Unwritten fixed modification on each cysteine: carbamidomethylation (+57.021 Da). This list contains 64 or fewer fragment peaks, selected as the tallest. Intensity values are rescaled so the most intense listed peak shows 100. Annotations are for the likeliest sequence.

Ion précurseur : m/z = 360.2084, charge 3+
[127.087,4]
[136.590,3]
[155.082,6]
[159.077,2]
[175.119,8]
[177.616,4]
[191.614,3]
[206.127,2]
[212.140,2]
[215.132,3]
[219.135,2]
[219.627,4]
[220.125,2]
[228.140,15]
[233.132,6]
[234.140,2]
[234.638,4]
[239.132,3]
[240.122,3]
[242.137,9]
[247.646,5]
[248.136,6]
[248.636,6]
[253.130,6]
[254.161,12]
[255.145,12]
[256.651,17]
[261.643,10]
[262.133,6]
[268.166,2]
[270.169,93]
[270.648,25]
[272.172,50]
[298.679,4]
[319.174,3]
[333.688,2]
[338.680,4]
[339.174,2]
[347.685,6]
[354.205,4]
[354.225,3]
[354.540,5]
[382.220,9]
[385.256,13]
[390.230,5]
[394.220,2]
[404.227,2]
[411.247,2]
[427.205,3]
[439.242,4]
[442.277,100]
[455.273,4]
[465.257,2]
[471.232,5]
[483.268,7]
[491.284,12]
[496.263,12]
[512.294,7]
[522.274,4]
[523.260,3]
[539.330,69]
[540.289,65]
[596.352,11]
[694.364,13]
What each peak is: 175.119 (y1); 272.172 (y2); 136.590 (y2^2); 385.256 (y3); 442.277 (y4); 539.330 (y5); 270.169 (y5^2); 596.352 (y6); 298.679 (y6^2); 491.284 (y9^2); 254.161 (b2); 382.220 (b3); 191.614 (b3^2); 483.268 (b4); 242.137 (b4^2); 540.289 (b5); 270.648 (b5^2); 319.174 (b6^2); 694.364 (b7); 347.685 (b7^2); 404.227 (b8^2); 255.145 (y2-17); 465.257 (b4-18); 233.132 (b4-18^2); 522.274 (b5-18); 523.260 (b5-17); 261.643 (b5-18^2); 262.133 (b5-17^2); 338.680 (b7-18^2); 339.174 (b7-17^2); 354.225 (a3); 455.273 (a4); 512.294 (a5); 354.205 (precursor-18^3); 127.087 (internal GP-28); 155.082 (internal GP); 159.077 (internal TG); 268.166 (internal PGL); 354.540 (precursor-18^3 isotope)
Likeliest peptide: PRQTGPGLPR 99%
Elemental formula: C46H79N17O13 | Monoisotopic mass: 1077.6043 Da | Matched intensity: 83% | Stretches of unproven order: none

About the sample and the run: Experimental condition: run type: standard. Fragmentation used: HCD. Sample: chemically synthesised peptides.